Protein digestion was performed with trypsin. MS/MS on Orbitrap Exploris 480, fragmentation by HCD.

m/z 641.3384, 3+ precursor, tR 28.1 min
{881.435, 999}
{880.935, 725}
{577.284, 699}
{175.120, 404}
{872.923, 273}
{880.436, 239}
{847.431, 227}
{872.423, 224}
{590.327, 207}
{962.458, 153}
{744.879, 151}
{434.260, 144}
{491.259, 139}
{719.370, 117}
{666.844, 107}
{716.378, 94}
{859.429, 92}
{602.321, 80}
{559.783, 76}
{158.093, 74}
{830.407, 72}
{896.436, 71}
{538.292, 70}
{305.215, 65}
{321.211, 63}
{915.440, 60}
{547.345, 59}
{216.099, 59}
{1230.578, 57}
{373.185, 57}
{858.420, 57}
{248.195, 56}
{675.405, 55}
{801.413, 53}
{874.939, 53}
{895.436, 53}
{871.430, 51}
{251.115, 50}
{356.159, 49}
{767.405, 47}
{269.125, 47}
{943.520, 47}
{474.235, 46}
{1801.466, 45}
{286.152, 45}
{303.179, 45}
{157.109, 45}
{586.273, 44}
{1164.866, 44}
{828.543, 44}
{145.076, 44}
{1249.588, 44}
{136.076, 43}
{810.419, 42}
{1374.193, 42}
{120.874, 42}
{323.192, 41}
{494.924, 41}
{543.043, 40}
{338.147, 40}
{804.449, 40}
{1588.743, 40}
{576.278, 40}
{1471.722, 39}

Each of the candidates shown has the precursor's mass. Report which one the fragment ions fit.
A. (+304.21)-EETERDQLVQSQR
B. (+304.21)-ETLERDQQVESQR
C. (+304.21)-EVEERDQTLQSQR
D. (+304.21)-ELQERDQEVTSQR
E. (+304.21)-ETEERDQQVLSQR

Best fit: D
Counting the matched b and y ions gives 5 for A, 5 for B, 5 for C, 18 for D and 5 for E.

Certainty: very high, 99%
Ion assignments: 175.120 [y(1)+] | 847.431 [y(7)+] | 590.327 [y(5)+] | 962.458 [y(8)+] | 744.879 [y(12)++] | 434.260 [b(1)+] | 491.259 [y(4)+] | 719.370 [y(6)+] | 666.844 [b(8)++] | 716.378 [b(9)++] | 602.321 [b(7)++] | 559.783 [y(9)++] | 158.093 [y(1)-NH3+] | 830.407 [y(7)-NH3+] | 538.292 [b(6)++] | 305.215 [intact tag] | 547.345 [b(2)+] | 1230.578 [y(10)-NH3+] | 373.185 [y(3)-NH3+] | 675.405 [b(3)+] | 801.413 [b(11)-H2O++] | 943.520 [b(5)-NH3+] | 474.235 [y(4)-NH3+] | 286.152 [y(2)-NH3+] | 303.179 [y(2)+] | 157.109 [y(1)-H2O+] | 810.419 [b(11)++] | 804.449 [b(4)+] | 1471.722 [y(12)-NH3+]